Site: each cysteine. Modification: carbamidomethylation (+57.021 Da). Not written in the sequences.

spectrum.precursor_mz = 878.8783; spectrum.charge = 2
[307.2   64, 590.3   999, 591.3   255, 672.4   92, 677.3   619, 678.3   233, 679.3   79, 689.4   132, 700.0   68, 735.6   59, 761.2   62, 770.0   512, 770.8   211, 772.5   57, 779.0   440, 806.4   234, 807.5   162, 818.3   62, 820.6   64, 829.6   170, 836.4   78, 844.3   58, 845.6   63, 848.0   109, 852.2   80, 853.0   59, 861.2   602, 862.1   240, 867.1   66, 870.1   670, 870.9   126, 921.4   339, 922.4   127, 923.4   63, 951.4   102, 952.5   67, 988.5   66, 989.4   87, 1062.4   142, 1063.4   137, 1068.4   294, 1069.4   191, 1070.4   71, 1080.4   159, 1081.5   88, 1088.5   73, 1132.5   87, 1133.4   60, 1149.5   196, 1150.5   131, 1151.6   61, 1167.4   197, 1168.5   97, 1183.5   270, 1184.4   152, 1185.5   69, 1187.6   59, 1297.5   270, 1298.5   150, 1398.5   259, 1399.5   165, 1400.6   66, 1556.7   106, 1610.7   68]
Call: VTSATNDFDESPWCK, probability 0.99
Mods: only the fixed ones | Chemical formula: C75H109N19O28S | Monoisotopic mass: 1755.7410 Da | Precursor mass error: +0.6 ppm | Bonds covered: 13 of 14 | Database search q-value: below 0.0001 | From protein: Uncharacterized protein (CGI_10010386, K1PNL1) | Order taken from the database: P12-W13
Peaks accounted for: 307.2 is y2, 590.3 is y4, 591.3 is y4+i, 672.4 is b7-17, 677.3 is y5, 678.3 is y5+i, 689.4 is b7, 700.0 is y11^2, 735.6 is y12^2, 770.0 is y13-18^2, 779.0 is y13^2, 806.4 is y6, 818.3 is b8-18, 829.6 is y14^2, 836.4 is b8, 870.1 is parent-18^2, 921.4 is y7, 922.4 is y7+i, 951.4 is b9, 952.5 is b9+i, 1062.4 is b10-18, 1068.4 is y8, 1069.4 is y8+i, 1080.4 is b10, 1081.5 is b10+i, 1149.5 is b11-18, 1150.5 is b11-18+i, 1167.4 is b11, 1168.5 is b11+i, 1183.5 is y9, 1184.4 is y9+i, 1297.5 is y10, 1298.5 is y10+i, 1398.5 is y11, 1399.5 is y11+i, 1556.7 is y13, 1610.7 is b14

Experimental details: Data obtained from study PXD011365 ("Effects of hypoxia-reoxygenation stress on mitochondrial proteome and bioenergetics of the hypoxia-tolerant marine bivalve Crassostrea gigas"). The sample is from Magallana gigas. The sample: material: gill mitochondria; extract: phosphoprotein-enriched mitochondrial proteins. The protease used was trypsin. Fragment m/z values are accurate only to about 0.5.